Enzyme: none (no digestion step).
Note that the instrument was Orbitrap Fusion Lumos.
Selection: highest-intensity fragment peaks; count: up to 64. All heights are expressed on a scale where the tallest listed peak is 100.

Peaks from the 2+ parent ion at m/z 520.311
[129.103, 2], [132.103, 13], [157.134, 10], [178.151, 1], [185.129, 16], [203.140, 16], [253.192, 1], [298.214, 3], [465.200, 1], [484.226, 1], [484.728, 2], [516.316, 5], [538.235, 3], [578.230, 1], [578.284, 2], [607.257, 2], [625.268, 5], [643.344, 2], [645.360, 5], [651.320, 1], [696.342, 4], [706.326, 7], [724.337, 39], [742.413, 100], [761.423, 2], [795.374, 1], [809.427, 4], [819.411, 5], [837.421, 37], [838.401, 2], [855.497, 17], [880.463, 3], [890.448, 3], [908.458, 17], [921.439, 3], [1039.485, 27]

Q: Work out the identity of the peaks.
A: y4 516.316, y5 645.360, y6 742.413, y7 855.497, b2 185.129, b3 298.214, a2 157.134

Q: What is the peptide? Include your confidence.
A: {"ALLPELREV": 0.99}
Further peaks fit a co-eluting peptide: KMYDSVLAL [z=2] - y1 132.103, y2 203.140, b4 538.235, b5 625.268, b6 724.337, b7 837.421, b8 908.458